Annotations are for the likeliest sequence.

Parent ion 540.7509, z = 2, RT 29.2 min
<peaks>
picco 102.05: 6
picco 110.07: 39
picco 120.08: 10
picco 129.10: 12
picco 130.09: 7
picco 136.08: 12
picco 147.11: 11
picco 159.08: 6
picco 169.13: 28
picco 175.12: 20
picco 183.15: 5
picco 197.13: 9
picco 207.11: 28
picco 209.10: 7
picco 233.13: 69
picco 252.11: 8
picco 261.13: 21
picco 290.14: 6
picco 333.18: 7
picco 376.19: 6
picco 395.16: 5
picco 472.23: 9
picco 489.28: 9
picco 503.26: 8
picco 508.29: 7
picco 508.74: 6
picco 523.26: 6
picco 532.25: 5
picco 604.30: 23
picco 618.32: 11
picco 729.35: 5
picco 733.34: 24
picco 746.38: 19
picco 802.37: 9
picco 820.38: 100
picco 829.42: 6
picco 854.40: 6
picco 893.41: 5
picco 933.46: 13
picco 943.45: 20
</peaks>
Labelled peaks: 175.12 -> y1, 290.14 -> y2, 503.26 -> y4, 604.30 -> y5, 733.34 -> y6, 820.38 -> y7, 933.46 -> y8, 261.13 -> b2, 802.37 -> y7-H2O, 197.13 -> b2-CH4SO, 233.13 -> a2, 102.05 -> imm. E
Suggested sequence: M[+15.9949]LSETNVDR
Confidence: very high, 99%
Elemental formula: C42H73N13O18S
Mass error: -4.1 ppm
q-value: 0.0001
Protein match: DNA repair protein RadA (radA, Q9KPM4)
Position in protein: 152-160
Organism: Vibrio cholerae
Observed mass: 1079.487 Da

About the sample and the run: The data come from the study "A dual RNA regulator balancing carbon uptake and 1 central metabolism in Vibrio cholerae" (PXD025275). Organism(s): Vibrio cholerae O1 biovar El Tor str. N16961. Experimental condition: material: cell lysate immunoprecipitate; genotype: wild type with SPA-tagged vcdP over-expression plasmid; treatment: anti-FLAG pull-down; medium: LB; time: mid-log phase. Proteins were proteolysed with trypsin. Instrument = Q Exactive Plus; fragmentation = HCD.